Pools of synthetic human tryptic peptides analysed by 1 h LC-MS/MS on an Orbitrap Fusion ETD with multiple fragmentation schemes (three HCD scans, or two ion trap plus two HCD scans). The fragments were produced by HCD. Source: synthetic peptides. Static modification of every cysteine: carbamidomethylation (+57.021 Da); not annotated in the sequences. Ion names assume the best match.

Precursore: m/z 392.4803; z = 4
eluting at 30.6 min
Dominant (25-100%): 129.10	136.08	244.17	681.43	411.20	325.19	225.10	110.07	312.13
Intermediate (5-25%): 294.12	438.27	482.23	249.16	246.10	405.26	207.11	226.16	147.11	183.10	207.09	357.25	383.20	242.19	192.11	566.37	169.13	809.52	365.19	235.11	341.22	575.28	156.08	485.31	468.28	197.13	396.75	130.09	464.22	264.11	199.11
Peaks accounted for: 129.10 -> y1-H2O, 136.08 -> Imm-Y, 244.17 -> y2, 681.43 -> y6, 411.20 -> b4, 325.19 -> int PVQ, 225.10 -> b2, 110.07 -> Imm-H, 312.13 -> b3, 294.12 -> b3-H2O, 438.27 -> int PVQL, 482.23 -> b5, 405.26 -> y7^2+, 207.11 -> int AY-CO, 226.16 -> y2-H2O, 147.11 -> y1, 207.09 -> b2-H2O, 357.25 -> y3, 383.20 -> a4, 242.19 -> int LK, 169.13 -> int PV-CO, 809.52 -> y7, 235.11 -> int AY, 341.22 -> y6^2+, 485.31 -> y4, 468.28 -> y4-NH3, 197.13 -> int PV, 396.75 -> y7-NH3^2+, 130.09 -> y1-NH3, 464.22 -> b5-H2O
Leading candidate: HSSVAYLKPVQLPK (0.99)
Mods: none
Chemical formula: C73H119N19O19
Precursor error: -0.6 ppm
Bond coverage: 10 of 13
Observed mass: 1565.892 Da